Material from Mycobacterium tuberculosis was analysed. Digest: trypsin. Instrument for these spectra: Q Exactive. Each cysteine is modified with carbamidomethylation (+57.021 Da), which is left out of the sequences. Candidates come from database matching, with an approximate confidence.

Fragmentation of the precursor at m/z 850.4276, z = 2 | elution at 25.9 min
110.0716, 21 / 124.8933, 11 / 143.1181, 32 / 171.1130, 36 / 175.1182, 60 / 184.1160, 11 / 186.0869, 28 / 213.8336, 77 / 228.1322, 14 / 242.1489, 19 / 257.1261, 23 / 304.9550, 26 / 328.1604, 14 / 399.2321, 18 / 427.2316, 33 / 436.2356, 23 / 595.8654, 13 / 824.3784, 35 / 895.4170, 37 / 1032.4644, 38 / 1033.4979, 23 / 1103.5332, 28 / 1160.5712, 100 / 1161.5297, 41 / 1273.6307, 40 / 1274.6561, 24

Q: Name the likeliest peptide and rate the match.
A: AVANAIGAHASTAEFNR (prob. 0.99)

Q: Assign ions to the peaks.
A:
ion	m/z
immonium H	110.0716
a2	143.1181
b2	171.1130
y1	175.1182
int. AN	186.0869
b3	242.1489
int. ANA	257.1261
b5	427.2316
y3	436.2356
y7	824.3784
y8	895.4170
y10	1103.5332
y12	1273.6307

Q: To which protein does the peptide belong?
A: Uncharacterized protein Rv2240c (Rv2240c, P9WLG7), residues 160 to 176.

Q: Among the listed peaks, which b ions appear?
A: b2, b3 and b5.